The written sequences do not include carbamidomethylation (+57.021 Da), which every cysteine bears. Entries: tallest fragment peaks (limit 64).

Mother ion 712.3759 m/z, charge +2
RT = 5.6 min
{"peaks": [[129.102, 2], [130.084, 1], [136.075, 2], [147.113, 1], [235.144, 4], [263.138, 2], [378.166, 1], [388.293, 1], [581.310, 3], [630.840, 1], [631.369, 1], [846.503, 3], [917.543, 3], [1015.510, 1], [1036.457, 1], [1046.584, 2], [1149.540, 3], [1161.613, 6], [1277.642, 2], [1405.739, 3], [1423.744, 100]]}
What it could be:
1) YVDEASKNELKK, confident, 99%
Modified residues: none | Molecular formula: C62H102N16O22 | Error: +1.3 ppm | Matched intensity: 96% | Bonds covered: 8 of 11 | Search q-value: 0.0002 | Observed mass: 1422.737 Da
Marked peaks: 147.11 = y1 | 388.29 = y3 | 846.50 = y7 | 917.54 = y8 | 1046.58 = y9 | 1161.61 = y10 | 581.31 = y10++ | 630.84 = y11++ | 263.14 = b2 | 378.17 = b3 | 1036.46 = b9 | 1149.54 = b10 | 1277.64 = b11 | 129.10 = y1-H2O | 130.08 = y1-NH3 | 235.14 = a2 | 1423.74 = precursor | 136.08 = immonium Y

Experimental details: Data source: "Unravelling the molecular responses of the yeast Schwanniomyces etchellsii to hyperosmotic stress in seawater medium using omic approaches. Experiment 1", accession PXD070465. Experimental condition: organism: Schwanniomyces etchellsii; strain: CECT 11406; material: yeast cells. Proteolysis was carried out with trypsin. The instrument was TripleTOF 6600+.